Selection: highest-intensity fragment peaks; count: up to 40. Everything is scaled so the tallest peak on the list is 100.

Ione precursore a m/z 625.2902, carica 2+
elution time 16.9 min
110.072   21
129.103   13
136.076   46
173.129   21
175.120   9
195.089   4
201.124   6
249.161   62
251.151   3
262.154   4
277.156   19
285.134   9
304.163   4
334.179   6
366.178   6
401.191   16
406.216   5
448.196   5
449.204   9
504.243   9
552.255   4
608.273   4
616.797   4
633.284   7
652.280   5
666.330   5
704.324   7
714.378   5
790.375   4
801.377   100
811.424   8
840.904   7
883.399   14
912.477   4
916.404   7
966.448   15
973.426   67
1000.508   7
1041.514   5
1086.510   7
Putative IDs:
1. YLGDPAEAEER 0.99
Mods: none
Calculated mass: 1248.5622 Da
Mass error: +2.9 ppm
Bond coverage: 9 of 10
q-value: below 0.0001
Measured neutral mass: 1248.566 Da
Order not fixed by the main ion series: A8-E9
Fragment annotation: 175.120 = y1+; 304.163 = y2+; 504.243 = y4+; 633.284 = y5+; 704.324 = y6+; 801.377 = y7+; 401.191 = y7++; 916.404 = y8+; 973.426 = y9+; 1086.510 = y10+; 277.156 = b2+; 334.179 = b3+; 449.204 = b4+; 249.161 = a2+; 136.076 = imm. Y

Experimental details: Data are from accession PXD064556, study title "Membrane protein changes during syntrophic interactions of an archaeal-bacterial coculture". Species listed for the study: Nitratidesulfovibrio vulgaris str. Hildenborough and Methanococcus maripaludis S2. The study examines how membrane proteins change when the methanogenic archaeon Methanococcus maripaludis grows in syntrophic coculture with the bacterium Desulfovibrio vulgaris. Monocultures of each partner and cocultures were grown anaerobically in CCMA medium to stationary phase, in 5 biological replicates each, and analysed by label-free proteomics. Experimental condition: material: whole cells; medium: CCMA medium, anaerobic, 37 °C; time: stationary phase. Peptides were produced with trypsin as the protease. The fragmentation method was HCD, and the measurements were made on Orbitrap Exploris 480.